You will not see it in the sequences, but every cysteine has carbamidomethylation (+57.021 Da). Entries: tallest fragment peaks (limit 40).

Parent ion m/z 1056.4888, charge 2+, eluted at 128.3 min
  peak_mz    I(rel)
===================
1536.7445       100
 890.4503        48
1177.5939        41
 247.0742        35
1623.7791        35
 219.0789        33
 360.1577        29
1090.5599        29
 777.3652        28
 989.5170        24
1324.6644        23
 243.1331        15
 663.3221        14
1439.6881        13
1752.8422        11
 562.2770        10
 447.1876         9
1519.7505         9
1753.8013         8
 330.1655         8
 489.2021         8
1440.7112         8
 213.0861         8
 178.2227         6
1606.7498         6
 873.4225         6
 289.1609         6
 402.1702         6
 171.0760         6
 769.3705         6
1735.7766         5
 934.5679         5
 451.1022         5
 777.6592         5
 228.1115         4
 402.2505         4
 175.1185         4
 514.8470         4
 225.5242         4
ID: DMLESPDFSTVLNTCLNR (0.99)
Modified residues: only the fixed ones
Formula: C88H142N24O32S2
Share of listed intensity explained: 86%
Backbone bonds with an ion: 15 of 17
Organism: Homo sapiens
Order taken from the database: D1-M2, C15-L16
Peaks accounted for: 1536.7445 y13 | 890.4503 y7 | 1177.5939 y10 | 247.0742 b2 | 1623.7791 y14 | 219.0789 a2 | 360.1577 b3 | 1090.5599 y9 | 777.3652 y6 | 989.5170 y8 | 1324.6644 y11 | 243.1331 int(LE) | 663.3221 y5 | 1439.6881 y12 | 562.2770 y4 | 447.1876 int(SPDF) | 330.1655 int(LES) | 489.2021 b4 | 213.0861 int(PD) | 1606.7498 y14-NH3 | 873.4225 y7-NH3 | 289.1609 y2 | 1735.7766 y15-NH3 | 175.1185 y1

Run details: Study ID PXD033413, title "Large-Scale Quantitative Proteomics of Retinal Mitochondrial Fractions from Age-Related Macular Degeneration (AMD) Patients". Sample: Homo sapiens. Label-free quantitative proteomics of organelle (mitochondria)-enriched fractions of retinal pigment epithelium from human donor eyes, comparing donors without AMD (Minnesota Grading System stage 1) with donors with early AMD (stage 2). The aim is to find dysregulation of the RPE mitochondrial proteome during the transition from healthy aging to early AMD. Sample details: material: retinal pigment epithelium, organelle-enriched fraction; clinical group: no AMD (Minnesota Grading System stage 1). Digestion enzyme: trypsin. The spectra were recorded on Orbitrap Fusion Lumos.